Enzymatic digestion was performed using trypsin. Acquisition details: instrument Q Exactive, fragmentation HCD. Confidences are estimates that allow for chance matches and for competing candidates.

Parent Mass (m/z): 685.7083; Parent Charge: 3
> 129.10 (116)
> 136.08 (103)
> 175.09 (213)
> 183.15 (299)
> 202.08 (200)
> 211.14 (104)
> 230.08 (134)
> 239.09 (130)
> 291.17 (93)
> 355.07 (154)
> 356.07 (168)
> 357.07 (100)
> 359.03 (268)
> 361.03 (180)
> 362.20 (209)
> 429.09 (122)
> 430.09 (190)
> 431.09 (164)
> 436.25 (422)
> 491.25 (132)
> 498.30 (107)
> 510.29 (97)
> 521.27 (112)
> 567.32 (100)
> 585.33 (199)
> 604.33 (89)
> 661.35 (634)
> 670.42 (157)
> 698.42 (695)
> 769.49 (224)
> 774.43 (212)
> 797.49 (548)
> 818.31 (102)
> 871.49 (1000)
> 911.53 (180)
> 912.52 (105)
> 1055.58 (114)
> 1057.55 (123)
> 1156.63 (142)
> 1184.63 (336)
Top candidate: RVIESLVNSGEPLGLEAGSK [almost certain]
Formula: C88H151N25O31; Backbone bonds with an ion: 14 of 19; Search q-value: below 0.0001; Order taken from the database: R1-E4, G18-K20
What each peak is: 291.17 (y3 +GSK), 362.20 (y4 +A), 491.25 (y5 +E), 604.33 (y6 +L), 661.35 (y7 +G), 774.43 (y8 +L), 871.49 (y9 +P), 436.25 (y9++), 1057.55 (y11 +GE), 498.30 (b4), 585.33 (b5 +S), 698.42 (b6 +L), 797.49 (b7 +V), 911.53 (b8 +N), 1055.58 (b10 +SG), 1184.63 (b11 +E), 129.10 (y1-H2O), 567.32 (b5-H2O), 670.42 (a6), 769.49 (a7), 1156.63 (a11), 183.15 (internal PL-CO), 202.08 (internal NS), 211.14 (internal PL), 510.29 (internal PLGLE)